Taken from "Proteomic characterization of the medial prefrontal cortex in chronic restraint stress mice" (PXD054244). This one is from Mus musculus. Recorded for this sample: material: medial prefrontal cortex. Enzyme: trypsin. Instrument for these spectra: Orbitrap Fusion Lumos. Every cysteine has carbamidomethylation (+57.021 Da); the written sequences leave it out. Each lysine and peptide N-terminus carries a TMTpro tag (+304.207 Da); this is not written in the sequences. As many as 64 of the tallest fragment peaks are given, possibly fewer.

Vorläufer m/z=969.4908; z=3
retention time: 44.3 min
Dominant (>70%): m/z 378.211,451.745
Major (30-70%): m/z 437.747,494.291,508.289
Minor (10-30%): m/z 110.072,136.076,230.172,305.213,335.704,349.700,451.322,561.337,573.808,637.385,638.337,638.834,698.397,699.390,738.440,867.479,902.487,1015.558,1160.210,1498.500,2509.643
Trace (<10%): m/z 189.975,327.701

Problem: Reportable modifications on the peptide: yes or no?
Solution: No, there is none to report.

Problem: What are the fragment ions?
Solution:
451.322: y1 +K
637.385: y3 +GE
738.440: y4 +T
867.479: y5 +E
561.337: b3 +ANA
698.397: b4 +H
349.700: b4(2+)
378.211: b5(2+) +G
902.487: b6 +F
451.745: b6(2+)
1015.558: b7 +I
508.289: b7(2+)
573.808: b8(2+) +M
638.337: b9(2+) +E
110.072: Imm-H
136.076: Imm-Y

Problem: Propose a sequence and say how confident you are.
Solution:
1. ANAHGFIMELQDGYSTETGEK [high, 99%]

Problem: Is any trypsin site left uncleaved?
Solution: None were missed.

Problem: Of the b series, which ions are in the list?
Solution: b3, b4, b5, b6, b7, b8 and b9.

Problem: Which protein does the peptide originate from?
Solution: ABC-type oligopeptide transporter ABCB9 (Abcb9, Q9JJ59), residues 615 to 635.